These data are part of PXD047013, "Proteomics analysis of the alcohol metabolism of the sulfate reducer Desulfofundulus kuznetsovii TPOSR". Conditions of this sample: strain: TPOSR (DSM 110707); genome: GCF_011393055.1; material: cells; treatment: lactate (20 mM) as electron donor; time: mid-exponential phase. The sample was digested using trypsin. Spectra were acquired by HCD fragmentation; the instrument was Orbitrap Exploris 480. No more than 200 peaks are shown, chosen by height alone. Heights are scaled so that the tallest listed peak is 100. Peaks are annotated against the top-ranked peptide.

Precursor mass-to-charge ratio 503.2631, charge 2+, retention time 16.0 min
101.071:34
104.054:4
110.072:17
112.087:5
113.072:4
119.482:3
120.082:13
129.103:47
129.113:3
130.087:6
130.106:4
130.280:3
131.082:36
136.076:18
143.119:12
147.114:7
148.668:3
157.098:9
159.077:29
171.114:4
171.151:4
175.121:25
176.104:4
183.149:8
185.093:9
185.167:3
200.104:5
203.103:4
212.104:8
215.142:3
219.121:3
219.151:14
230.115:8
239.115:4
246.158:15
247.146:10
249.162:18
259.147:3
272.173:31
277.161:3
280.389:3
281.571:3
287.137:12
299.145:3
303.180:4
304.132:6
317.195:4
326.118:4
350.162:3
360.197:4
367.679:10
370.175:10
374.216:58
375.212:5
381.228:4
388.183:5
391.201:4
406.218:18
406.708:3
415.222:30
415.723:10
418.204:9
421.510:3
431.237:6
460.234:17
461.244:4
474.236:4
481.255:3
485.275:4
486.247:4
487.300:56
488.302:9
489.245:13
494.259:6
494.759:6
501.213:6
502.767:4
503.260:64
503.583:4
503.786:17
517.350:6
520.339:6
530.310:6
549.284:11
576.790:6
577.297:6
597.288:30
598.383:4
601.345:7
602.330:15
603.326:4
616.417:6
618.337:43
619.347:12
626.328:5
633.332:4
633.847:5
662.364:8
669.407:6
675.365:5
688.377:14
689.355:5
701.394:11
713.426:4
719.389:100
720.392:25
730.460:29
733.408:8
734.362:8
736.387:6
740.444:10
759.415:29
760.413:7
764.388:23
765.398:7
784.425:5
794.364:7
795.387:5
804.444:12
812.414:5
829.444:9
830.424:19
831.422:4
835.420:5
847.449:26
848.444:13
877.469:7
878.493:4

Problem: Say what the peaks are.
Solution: Q immonium 101.07, M immonium 104.05, R-NH3 immonium 112.09, R immonium 129.11, a2 131.08, b2 159.08, y1 175.12, internal GAA 200.10, y2 246.16, b3 287.14, y3 317.20, y7^2 360.20, b4-H2O 370.18, y4 374.22, b4 388.18, y8-H2O^2 415.22, y8-H2O^2+i 415.72, internal QTML 474.24, y5 487.30, y5+i 488.30, p-H2O^2 494.26, p-H2O^2+i 494.76, b5-H2O 501.21, p^2 503.26, y6 618.34, y7 719.39, y7+i 720.39, y8-H2O 829.44, y8-NH3 830.42, y8-NH3+i 831.42, y8 847.45

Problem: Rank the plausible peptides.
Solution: SAQTMLGAAR (99%)

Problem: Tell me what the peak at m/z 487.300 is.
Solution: What appears at m/z 487.300 is y5, namely the last 5 residues (LGAAR), charge 1+.

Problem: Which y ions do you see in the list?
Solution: y1, y2, y3, y4, y5, y6, y7 and y8.